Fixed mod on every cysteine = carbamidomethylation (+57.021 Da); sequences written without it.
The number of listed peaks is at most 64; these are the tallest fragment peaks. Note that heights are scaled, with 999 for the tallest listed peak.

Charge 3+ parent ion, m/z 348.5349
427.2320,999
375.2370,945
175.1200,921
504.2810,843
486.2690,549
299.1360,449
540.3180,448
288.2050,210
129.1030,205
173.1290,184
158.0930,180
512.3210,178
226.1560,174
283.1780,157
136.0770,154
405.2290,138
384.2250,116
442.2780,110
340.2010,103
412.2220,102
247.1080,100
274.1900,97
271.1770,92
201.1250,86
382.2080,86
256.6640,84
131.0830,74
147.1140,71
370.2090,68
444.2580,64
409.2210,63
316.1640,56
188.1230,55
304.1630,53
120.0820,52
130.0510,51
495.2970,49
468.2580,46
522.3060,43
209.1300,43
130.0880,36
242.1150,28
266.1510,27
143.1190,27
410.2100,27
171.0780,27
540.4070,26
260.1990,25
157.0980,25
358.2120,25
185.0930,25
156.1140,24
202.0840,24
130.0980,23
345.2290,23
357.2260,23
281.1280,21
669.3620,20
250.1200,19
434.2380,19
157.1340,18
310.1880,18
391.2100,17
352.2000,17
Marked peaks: 175.1200 [y1]; 288.2050 [y2]; 375.2370 [y3]; 188.1230 [y3^2]; 504.2810 [y4]; 226.1560 [b2]; 157.0980 [b3^2]; 370.2090 [b4]; 427.2320 [b5]; 540.3180 [b6]; 669.3620 [b7]; 158.0930 [y1-17]; 271.1770 [y2-17]; 357.2260 [y3-18]; 358.2120 [y3-17]; 486.2690 [y4-18]; 209.1300 [b2-17]; 352.2000 [b4-18]; 409.2210 [b5-18]; 410.2100 [b5-17]; 522.3060 [b6-18]; 512.3210 [a6]; 173.1290 [int. SL-28]; 185.0930 [int. PS]; 201.1250 [int. SL]; 202.0840 [int. SGG]; 242.1150 [int. PSG]; 299.1360 [int. PSGG]; 412.2220 [int. PSGGI]
Proposed sequence: KPSGGIESLR
Estimated confidence: 0.99
Alternatives: nothing close
Modified residues: none
Calculated monoisotopic mass: 1042.5771 Da
Precursor error: +5.5 ppm
Neutral mass: 1042.583 Da

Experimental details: Species of origin: Arabidopsis thaliana. Experimental condition: strain: Col-0; genotype: wild type; material: seedlings (cotyledons); treatment: lincomycin; time: 6 days after sowing; extract: soluble protein fraction. The proteins had been digested by trypsin. The spectra were recorded on Q Exactive.